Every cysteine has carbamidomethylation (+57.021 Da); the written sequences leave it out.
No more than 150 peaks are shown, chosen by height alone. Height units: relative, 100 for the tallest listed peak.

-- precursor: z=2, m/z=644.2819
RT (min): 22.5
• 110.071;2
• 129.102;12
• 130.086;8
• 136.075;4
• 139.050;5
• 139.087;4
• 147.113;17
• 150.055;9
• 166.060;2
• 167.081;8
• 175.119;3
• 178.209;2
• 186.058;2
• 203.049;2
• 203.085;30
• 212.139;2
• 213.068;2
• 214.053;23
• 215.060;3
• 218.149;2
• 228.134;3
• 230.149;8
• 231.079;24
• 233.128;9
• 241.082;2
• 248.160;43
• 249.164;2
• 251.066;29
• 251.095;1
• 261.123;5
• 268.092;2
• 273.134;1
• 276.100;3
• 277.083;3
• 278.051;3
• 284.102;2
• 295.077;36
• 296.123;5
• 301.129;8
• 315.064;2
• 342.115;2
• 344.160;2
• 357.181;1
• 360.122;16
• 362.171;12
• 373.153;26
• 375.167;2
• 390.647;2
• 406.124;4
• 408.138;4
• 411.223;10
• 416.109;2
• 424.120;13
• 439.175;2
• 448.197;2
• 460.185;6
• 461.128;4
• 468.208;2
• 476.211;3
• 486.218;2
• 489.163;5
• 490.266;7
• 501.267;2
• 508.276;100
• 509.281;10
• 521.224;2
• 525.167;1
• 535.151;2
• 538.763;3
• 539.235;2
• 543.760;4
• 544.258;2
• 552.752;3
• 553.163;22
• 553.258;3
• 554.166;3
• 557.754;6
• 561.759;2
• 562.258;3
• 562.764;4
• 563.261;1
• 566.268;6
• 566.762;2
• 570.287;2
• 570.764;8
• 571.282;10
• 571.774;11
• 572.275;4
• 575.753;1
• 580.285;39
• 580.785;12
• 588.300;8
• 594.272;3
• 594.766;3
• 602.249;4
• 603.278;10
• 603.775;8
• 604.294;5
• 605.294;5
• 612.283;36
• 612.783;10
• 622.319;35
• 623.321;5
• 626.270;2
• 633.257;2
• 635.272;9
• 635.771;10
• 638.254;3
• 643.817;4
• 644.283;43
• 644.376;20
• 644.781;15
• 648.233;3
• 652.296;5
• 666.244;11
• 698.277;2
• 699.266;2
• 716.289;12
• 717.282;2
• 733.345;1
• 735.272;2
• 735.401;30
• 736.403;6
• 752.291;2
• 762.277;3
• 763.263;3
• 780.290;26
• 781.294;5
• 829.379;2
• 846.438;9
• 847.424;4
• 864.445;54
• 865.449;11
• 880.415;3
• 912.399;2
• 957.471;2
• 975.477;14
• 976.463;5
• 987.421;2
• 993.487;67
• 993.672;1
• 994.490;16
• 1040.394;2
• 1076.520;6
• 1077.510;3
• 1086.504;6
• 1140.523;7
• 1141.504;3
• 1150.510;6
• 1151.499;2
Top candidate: M[Oxidation]M[Oxidation]EELNPYTK
Certainty: secure
Monoisotopic mass: 1286.5523 Da
Mass error: -2.4 ppm
Intensity explained: 67%
Order not shown by the fragments: none
Identified fragments: 508.276 is y4, 993.487 is y8, 864.445 is y7, 248.160 is y2, 644.283 is parent²⁺, 295.077 is b2, 612.283 is parent-CH4SO²⁺, 622.319 is y5, 735.401 is y6, 780.290 is b6, 231.079 is b2-CH4SO, 553.163 is b4, 147.113 is y1, 994.490 is y8 iso1, 360.122 is b3-CH4SO, 644.781 is parent²⁺ iso1, 975.477 is y8-H2O, 424.120 is b3, 129.102 is y1-H2O, 362.171 is internal PYT, 716.289 is b6-CH4SO, 865.449 is y7 iso1, 666.244 is b5, 509.281 is y4 iso1, 612.783 is parent-CH4SO²⁺ iso1, 411.223 is y3, 635.771 is parent-NH3²⁺, 846.438 is y7-H2O, 233.128 is internal PY-CO, 635.272 is parent-H2O²⁺, 570.764 is y9²⁺, 130.086 is y1-NH3, 230.149 is y2-H2O, 490.266 is y4-H2O, 1140.523 is y9, 1076.520 is y9-CH4SO, 736.403 is y6 iso1, 605.294 is y5-NH3, 261.123 is internal PY, 623.321 is y5 iso1, 489.163 is b4-CH4SO, 976.463 is y8-NH3, 781.294 is b6 iso1, 406.124 is internal M[Oxidation]EE, 602.249 is b5-CH4SO, 136.075 is Y immonium, 847.424 is y7-NH3, 763.263 is b6-NH3, 476.211 is internal NPYT, 554.166 is b4 iso1, 1077.510 is y9-CH4SO iso1, 228.134 is internal LN, 277.083 is internal M[Oxidation]E, 762.277 is b6-H2O, 538.763 is y9-CH4SO²⁺, 648.233 is b5-H2O, 638.254 is a5, 344.160 is internal PYT-H2O, 375.167 is internal NPY, 752.291 is a6, 535.151 is b4-H2O, 717.282 is b6-CH4SO iso1, 486.218 is internal EELN, 561.759 is y9-H2O²⁺, 249.164 is y2 iso1, 357.181 is internal ELN, 525.167 is a4

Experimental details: Fragmentation was carried out by HCD, with Orbitrap Fusion ETD as the instrument. Material: synthetic peptides.